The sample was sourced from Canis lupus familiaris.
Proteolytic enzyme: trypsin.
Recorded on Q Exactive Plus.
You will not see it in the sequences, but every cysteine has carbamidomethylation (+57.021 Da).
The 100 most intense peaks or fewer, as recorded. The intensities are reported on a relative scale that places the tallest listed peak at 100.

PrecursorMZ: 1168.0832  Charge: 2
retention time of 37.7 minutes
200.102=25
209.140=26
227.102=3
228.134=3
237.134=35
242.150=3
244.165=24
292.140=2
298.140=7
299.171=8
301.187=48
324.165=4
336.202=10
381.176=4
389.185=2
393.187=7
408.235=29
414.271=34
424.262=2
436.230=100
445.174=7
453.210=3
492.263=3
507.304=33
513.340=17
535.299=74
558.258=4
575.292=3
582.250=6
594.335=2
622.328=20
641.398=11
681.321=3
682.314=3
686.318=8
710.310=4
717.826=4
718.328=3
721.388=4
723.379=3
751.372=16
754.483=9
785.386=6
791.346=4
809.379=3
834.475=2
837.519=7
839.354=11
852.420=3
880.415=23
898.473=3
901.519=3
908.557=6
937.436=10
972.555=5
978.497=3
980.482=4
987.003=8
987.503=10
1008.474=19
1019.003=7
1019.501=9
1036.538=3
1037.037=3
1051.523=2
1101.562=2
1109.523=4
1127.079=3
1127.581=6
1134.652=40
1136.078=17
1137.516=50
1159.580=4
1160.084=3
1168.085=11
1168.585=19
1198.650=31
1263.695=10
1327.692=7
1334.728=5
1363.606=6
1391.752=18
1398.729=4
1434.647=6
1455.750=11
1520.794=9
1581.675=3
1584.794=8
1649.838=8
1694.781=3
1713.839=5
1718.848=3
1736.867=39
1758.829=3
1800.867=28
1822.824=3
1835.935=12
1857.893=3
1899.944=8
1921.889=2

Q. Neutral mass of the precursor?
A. 2334.152 Da [(m/z − 1.00728) × 2].

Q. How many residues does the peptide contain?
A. It has 22 residues.

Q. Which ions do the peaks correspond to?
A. b2 at 200.102 | internal-VH-CO at 209.140 | internal-EP at 227.102 | internal-QV at 228.134 | internal-VH at 237.134 | internal-LQ at 242.150 | y2 at 244.165 | internal-AEP at 298.140 | b3 at 299.171 | y3 at 301.187 | internal-HVS at 324.165 | internal-VHV at 336.202 | internal-M[+15.9949]LQ at 389.185 | a4 at 408.235 | y4 at 414.271 | b4 at 436.230 | internal-PEAM[+15.9949] at 445.174 | internal-HVSE at 453.210 | a5 at 507.304 | y5 at 513.340 | b5 at 535.299 | internal-PEAM[+15.9949]L at 558.258 | a6 at 594.335 | b6 at 622.328 | y6 at 641.398 | b13++ at 682.314 | internal-PEAM[+15.9949]LQ at 686.318 | b14++ at 717.826 | b14++ 13C at 718.328 | a7 at 723.379 | b7 at 751.372 | y7 at 754.483 | b15++ at 791.346 | y8-CH4SO at 837.519 | a8 at 852.420 | b8 at 880.415 | y8 at 901.519 | y9-CH4SO at 908.557 | b9 at 937.436 | y9 at 972.555 | a10 at 980.482 | y19-CH4SO++ at 987.003 | y19-CH4SO++ 13C at 987.503 | b10 at 1008.474 | y19++ at 1019.003 | y19++ 13C at 1019.501 | a11 at 1109.523 | y11-CH4SO at 1134.652 | precursor-CH4SO++ at 1136.078 | b11 at 1137.516 | precursor-NH3++ at 1159.580 | precursor-NH3++ 13C at 1160.084 | precursor++ at 1168.085 | precursor++ 13C at 1168.585 | y11 at 1198.650 | y12-CH4SO at 1263.695 | y12 at 1327.692 | y13-CH4SO at 1334.728 | b13 at 1363.606 | y14-CH4SO at 1391.752 | y13 at 1398.729 | b14 at 1434.647 | y14 at 1455.750 | y15-CH4SO at 1520.794 | b15 at 1581.675 | y15 at 1584.794 | y16-CH4SO at 1649.838 | b16 at 1694.781 | y16 at 1713.839 | y17-CH4SO at 1736.867 | b17-CH4SO at 1758.829 | y17 at 1800.867 | b17 at 1822.824 | y18-CH4SO at 1835.935 | b18-CH4SO at 1857.893 | y18 at 1899.944 | b18 at 1921.889

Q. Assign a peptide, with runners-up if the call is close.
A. AQVHVSEEGAEPEAM[+15.9949]LQVLGPK
Chance of being right: 0.99

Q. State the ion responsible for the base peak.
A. m/z 436.230 is identified as b4, representing the first 4 residues (AQVH), charge 1+.

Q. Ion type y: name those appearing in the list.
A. y2, y3, y4, y5, y6, y7, y8, y9, y11, y12, y13, y14, y15, y16, y17, y18 and y19.